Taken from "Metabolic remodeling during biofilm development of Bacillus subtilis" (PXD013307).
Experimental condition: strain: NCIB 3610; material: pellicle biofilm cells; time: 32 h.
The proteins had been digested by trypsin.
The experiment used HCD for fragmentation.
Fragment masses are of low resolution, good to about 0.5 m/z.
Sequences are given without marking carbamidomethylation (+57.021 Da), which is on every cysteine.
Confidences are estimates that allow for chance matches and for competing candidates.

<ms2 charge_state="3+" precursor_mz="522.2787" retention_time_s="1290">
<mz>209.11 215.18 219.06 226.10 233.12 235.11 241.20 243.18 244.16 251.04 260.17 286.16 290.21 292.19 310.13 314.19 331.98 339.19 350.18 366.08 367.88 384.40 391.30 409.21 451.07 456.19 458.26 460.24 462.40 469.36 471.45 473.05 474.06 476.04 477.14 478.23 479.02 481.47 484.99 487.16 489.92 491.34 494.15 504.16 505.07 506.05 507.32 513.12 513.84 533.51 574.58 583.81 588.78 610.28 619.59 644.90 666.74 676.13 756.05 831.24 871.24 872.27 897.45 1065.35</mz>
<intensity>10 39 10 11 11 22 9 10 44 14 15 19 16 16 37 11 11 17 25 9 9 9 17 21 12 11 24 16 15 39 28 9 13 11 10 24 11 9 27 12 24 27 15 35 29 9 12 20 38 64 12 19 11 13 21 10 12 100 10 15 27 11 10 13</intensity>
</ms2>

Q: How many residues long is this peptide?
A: The peptide has 14 residues.

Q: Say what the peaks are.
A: 310.13 y2; 409.21 y3; 831.24 y7; 1065.35 y9; 533.51 y9++; 583.81 y10++; 676.13 y12++; 215.18 b2; 367.88 b7++; 619.59 y11++ or b12-H2O++

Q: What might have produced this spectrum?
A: TIIATPHHNNGVYK
Chance of being right: 0.99